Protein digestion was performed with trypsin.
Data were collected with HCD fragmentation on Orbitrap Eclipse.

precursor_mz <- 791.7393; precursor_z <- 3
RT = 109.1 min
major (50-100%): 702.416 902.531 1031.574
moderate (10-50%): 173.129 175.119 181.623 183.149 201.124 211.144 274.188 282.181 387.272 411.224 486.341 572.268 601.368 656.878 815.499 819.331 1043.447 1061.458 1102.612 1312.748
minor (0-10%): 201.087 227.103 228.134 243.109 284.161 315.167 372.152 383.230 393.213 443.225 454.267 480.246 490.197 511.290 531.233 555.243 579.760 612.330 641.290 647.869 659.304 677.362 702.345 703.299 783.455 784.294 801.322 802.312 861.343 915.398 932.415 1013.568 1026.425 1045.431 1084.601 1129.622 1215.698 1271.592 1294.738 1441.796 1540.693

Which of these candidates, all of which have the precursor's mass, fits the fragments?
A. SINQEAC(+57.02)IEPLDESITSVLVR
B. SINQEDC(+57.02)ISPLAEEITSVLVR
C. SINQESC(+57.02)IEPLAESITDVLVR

Best fit: C
The matched b and y ions number 8 for A, 8 for B and 23 for C.

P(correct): 99%
Matched peaks: 175.119: y1 | 274.188: y2 | 387.272: y3 | 486.341: y4 | 601.368: y5 | 702.416: y6 | 815.499: y7 | 902.531: y8 | 1031.574: y9 | 1102.612: y10 | 1215.698: y11 | 1312.748: y12 | 656.878: y12^2+ | 1441.796: y13 | 201.124: b2 | 315.167: b3 | 443.225: b4 | 572.268: b5 | 659.304: b6 | 819.331: b7 | 932.415: b8 | 1061.458: b9 | 1271.592: b11 | 1013.568: y9-18 | 1084.601: y10-18 | 1294.738: y12-18 | 647.869: y12-18^2+ | 555.243: b5-17 | 641.290: b6-18 | 801.322: b7-18 | 802.312: b7-17 | 915.398: b8-17 | 1043.447: b9-18 | 1540.693: b14-18 | 173.129: a2 | 183.149: internal PL-28 | 201.087: internal AE | 211.144: internal PL | 227.103: internal EP | 228.134: internal IN | 243.109: internal NQ | 282.181: internal PLA | 372.152: internal NQE | 411.224: internal EPLA | 490.197: internal ESC(+57.02)I